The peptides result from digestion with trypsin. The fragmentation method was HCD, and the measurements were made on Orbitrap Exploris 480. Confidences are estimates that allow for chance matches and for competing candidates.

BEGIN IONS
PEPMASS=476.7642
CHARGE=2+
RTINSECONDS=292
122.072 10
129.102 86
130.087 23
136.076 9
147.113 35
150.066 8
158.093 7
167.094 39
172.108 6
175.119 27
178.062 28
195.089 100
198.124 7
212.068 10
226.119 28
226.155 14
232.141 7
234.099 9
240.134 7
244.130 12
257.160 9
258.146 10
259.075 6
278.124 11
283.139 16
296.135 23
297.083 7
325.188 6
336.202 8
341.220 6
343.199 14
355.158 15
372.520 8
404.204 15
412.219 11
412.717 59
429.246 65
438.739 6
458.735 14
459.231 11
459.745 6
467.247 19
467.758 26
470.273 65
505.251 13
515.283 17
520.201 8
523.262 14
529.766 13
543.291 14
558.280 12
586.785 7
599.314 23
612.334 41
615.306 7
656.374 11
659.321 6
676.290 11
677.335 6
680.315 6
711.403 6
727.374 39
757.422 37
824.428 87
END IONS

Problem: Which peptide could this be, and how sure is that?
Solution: KPQEPPTR, 0.99

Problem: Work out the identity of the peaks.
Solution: y1 175.119 | y4 470.273 | y5 599.314 | y6 727.374 | y7 824.428 | y7²⁺ 412.717 | b2 226.155 | y1-NH3 158.093 | y7-NH3²⁺ 404.204 | b3-H2O 336.202 | precursor-H2O²⁺ 467.758

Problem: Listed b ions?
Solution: b2.

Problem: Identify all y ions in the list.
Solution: y1, y4, y5, y6 and y7.

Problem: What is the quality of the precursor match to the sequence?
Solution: The calculated m/z equals 476.7642; accordingly, the error equals +0.1 ppm.